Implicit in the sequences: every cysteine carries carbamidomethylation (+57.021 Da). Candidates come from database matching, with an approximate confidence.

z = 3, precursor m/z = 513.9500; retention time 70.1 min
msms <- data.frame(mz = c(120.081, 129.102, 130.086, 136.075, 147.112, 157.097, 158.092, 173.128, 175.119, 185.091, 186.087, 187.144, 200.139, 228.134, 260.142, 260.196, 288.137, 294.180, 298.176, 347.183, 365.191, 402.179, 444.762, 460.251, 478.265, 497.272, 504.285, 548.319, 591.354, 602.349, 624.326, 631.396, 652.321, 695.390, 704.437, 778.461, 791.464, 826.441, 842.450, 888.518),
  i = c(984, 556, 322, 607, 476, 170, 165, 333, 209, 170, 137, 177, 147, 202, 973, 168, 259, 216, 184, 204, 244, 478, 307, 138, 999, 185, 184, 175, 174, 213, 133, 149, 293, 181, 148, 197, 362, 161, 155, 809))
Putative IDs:
* [Carbamyl]-MLNIHPSLLPSFK [99%]
Calculated monoisotopic mass: 1538.8279 Da
Precursor error: +0.2 ppm
Explained intensity: 72%
Bonds covered: 9 of 12
Protein's organism: Homo sapiens
Observed mass: 1538.828 Da
Residues the ladder does not order: M1-L2, I4-H5, P10-S11
Interpreted peaks:
ion	m/z
immonium F	120.081
y1-H2O	129.102
y1-NH3	130.086
y1	147.112
int. PS-CO	157.097
int. PS	185.091
int. LN-CO	200.139
int. LN	228.134
a2	260.142
b2	288.137
y2	294.180
int. PSL	298.176
int. NIH	365.191
b3	402.179
y8 2+	444.762
y4-H2O	460.251
y4	478.265
y9-H2O 2+	504.285
y5	591.354
a5	624.326
b5	652.321
y6	704.437
y7	791.464
y8	888.518

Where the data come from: The biological material was derived from Homo sapiens. The sample: run type: fraction series; strain: HEK293; material: cells; dose: 1 mg peptide; fraction: 06. Enzyme: trypsin. Fragmentation mode: HCD.